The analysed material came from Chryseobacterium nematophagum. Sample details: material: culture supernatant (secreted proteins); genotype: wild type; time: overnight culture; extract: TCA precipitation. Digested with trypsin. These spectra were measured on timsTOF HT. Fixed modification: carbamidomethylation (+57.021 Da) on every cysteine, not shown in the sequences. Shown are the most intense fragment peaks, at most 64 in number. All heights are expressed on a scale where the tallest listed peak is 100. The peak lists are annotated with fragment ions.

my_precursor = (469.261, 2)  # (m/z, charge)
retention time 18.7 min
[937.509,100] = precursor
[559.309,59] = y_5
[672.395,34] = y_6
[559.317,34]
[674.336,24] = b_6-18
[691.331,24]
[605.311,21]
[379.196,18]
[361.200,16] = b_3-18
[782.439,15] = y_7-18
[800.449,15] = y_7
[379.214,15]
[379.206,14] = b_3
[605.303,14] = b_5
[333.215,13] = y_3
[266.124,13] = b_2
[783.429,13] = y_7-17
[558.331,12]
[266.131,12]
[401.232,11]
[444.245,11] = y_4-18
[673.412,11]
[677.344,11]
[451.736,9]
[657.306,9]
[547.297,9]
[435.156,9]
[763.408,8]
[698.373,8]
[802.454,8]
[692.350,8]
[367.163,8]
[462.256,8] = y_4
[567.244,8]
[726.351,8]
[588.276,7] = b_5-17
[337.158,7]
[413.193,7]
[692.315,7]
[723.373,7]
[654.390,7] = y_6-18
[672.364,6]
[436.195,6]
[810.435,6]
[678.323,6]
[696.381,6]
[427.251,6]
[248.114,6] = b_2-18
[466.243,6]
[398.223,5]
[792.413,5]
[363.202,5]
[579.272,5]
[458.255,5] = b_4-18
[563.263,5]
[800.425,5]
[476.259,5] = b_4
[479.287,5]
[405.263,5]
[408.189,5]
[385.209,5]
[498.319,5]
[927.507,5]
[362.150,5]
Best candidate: HQIPQ(deam)SVK
Estimated confidence: high, 99%
Other candidates: none
Modifications: deamidation on Q5; Elemental formula: C41H68N12O13; Calculated monoisotopic mass: 936.5029 Da; Intensity explained: 49%; Bonds covered: 5 of 7; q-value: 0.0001; Neutral mass: 936.507 Da; Order taken from the database: S6-K8